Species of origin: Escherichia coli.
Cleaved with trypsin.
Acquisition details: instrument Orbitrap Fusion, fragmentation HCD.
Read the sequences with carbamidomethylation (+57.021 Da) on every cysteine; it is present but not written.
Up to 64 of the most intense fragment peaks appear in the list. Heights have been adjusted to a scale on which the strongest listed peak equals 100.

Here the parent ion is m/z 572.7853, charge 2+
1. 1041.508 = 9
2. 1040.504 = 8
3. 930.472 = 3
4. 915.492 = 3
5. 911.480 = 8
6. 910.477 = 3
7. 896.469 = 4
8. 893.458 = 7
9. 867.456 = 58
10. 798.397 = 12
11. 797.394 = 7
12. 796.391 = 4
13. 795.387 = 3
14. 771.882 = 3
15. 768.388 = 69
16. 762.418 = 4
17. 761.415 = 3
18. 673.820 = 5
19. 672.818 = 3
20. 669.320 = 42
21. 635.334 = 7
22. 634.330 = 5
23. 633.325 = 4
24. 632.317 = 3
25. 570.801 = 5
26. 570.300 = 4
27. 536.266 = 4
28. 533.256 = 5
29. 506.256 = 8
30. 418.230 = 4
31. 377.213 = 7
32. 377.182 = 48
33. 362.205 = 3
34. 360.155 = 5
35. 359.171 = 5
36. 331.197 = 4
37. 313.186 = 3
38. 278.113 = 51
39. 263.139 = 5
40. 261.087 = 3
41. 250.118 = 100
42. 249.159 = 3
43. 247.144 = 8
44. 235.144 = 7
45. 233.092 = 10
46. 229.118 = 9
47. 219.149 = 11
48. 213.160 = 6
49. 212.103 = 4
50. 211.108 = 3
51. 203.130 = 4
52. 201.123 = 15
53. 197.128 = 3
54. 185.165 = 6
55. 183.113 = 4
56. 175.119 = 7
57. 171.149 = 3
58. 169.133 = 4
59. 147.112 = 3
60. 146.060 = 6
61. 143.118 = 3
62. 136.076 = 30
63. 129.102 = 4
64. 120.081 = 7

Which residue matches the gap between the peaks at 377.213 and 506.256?
A residue mass of 129.043, that of glutamate (E), matches the observed gap of 129.043.

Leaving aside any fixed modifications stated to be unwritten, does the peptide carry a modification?
None.

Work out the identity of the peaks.
136.076: imm Y
175.119: y_1
235.144: YV-28 internal
250.118: a_2
261.087: b_2-17
263.139: YV internal
278.113: b_2
359.171: b_3-18
360.155: b_3-17
362.205: YVV internal
377.182: b_3
377.213: y_3
506.256: y_4
669.320: y_5
768.388: y_6
867.456: y_7

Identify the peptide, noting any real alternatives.
  NYVVYETTR - near certain

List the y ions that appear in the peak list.
y1, y3, y4, y5, y6 and y7.

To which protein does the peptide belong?
Cell division protein DamX (damX, Q8X826), residues 372 to 380.

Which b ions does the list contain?
b2 and b3.

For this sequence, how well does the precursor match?
Since the calculated m/z is 572.7853, the error works out to 0.0 ppm.